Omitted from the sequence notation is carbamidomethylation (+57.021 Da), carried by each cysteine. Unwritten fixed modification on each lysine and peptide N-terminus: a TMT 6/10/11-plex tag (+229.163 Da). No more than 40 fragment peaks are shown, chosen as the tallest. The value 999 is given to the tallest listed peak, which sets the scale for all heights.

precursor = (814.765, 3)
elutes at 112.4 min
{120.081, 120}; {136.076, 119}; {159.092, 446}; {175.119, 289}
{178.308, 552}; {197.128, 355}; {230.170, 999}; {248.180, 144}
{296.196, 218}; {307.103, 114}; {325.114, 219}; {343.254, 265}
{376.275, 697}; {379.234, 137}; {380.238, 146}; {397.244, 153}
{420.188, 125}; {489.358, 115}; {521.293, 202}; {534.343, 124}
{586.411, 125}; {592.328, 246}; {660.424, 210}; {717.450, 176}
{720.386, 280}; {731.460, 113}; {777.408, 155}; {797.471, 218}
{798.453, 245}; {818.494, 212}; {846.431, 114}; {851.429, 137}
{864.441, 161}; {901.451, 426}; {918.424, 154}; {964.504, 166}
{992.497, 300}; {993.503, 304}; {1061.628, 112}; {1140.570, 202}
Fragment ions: 230.17: whole tag; 376.28: y1; 159.09: imm(W); 993.50: b8 M+1; 992.50: b8; 720.39: b5; 592.33: b4; 818.49: y6; 660.42: y4; 521.29: b3; 964.50: a8; 864.44: b7; 777.41: b6; 420.19: int GSQF; 120.08: imm(F); 489.36: y2; 846.43: b7-H2O; 731.46: y5
Peptide call: FGSAQGSQFVEWASAGNLK - 0.99
Mods: only the fixed ones | Calculated mass: 2441.2745 Da | Cleavages seen: 11 of 18 | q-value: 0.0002 | Protein match: Aldehyde dehydrogenase family 16 member A1 (Aldh16a1, Q571I9)

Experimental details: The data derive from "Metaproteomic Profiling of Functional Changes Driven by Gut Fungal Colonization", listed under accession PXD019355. Organism of origin: Mus musculus. Recorded for this sample: material: jejunal tissue. Protein digestion was performed with trypsin. Fragmentation by HCD; spectra measured on Orbitrap Fusion Lumos.